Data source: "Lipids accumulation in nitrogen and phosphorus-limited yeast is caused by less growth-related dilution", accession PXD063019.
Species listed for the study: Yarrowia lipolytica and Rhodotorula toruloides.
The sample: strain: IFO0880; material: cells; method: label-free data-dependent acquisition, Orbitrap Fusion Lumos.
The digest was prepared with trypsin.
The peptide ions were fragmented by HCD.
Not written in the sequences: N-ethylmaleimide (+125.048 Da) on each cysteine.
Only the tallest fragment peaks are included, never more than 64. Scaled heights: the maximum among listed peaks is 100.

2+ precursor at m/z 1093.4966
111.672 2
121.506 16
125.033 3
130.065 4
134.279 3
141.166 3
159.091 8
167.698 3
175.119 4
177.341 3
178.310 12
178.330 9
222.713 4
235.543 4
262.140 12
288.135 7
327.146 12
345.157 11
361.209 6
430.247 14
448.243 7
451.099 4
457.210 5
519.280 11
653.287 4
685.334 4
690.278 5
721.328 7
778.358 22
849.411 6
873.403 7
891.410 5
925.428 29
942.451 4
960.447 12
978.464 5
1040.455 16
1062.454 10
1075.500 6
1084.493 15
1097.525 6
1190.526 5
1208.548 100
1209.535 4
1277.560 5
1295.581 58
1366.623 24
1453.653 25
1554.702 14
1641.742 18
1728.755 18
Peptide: WTGLSSTSASPADFGSDASVDK (confident, 99%)
Chemical formula: C93H140N24O37
Monoisotopic mass: 2184.9811 Da
Error: -1.1 ppm
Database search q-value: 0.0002
Protein's organism: Rhodotorula toruloides
Precursor neutral mass: 2184.979 Da
Peak identities:
262.140,y2
361.209,y3
448.243,y4
519.280,y5
721.328,y7
778.358,y8
925.428,y9
1040.455,y10
1208.548,y12
1295.581,y13
1366.623,y14
1453.653,y15
1554.702,y16
1641.742,y17
1728.755,y18
288.135,b2
345.157,b3
891.410,b9
978.464,b10
1075.500,b11
1190.526,y12-H2O
1277.560,y13-H2O
327.146,b3-H2O
873.403,b9-H2O
960.447,b10-H2O
1084.493,precursor-H2O++
159.091,imm(W)